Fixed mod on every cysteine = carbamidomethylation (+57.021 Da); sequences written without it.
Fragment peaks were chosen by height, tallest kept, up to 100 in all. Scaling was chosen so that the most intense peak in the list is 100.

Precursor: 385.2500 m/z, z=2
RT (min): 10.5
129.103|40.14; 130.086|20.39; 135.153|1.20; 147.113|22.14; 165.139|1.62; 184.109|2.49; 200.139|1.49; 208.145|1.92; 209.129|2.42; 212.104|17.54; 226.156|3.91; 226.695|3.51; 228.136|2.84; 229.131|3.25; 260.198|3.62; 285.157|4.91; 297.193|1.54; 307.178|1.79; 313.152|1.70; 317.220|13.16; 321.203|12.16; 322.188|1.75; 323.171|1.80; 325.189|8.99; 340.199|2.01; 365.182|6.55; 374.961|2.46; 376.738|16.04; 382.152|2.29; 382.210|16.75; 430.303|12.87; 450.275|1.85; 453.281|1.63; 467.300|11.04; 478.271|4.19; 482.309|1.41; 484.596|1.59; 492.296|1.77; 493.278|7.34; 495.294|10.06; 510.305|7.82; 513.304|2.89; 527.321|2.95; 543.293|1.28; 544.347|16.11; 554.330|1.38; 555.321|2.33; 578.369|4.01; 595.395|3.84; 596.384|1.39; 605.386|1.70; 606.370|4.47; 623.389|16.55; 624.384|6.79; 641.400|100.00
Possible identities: {"KPNLGLK": "99%"}
Monoisotopic mass: 768.4858 Da; Precursor mass error: -0.4 ppm; Intensity explained: 84%; Bond coverage: 6 of 6; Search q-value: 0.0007; Species: Homo sapiens; Observed mass: 768.485 Da
Ion assignments: y1-H2O at 129.103 | y1-NH3 at 130.086 | y1 at 147.113 | int. PN-CO at 184.109 | int. NL-CO at 200.139 | b2-H2O at 208.145 | b2-NH3 at 209.129 | int. PN at 212.104 | b2 at 226.156 | int. NL at 228.136 | y2 at 260.198 | int. NLG at 285.157 | y3 at 317.220 | y6²⁺ at 321.203 | b3-H2O at 322.188 | b3-NH3 at 323.171 | int. PNL at 325.189 | b3 at 340.199 | prec-NH3²⁺ at 376.738 | int. PNLG at 382.210 | y4 at 430.303 | b4 at 453.281 | a5 at 482.309 | b5-H2O at 492.296 | b5-NH3 at 493.278 | int. PNLGL at 495.294 | b5 at 510.305 | y5-NH3 at 527.321 | y5 at 544.347 | a6 at 595.395 | b6 at 623.389 | y6 at 641.400

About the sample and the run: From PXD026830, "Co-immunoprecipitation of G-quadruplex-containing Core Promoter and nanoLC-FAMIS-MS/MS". Sample species: Homo sapiens. Recorded for this sample: strain: HEK293T; material: nuclear extract; extract: pull-down with biotinylated G4-containing core promoter DNA; treatment: TMPyP4; dose: 20 µM. Proteolysis: trypsin. Spectra were acquired by HCD fragmentation; the instrument was Orbitrap Exploris 480.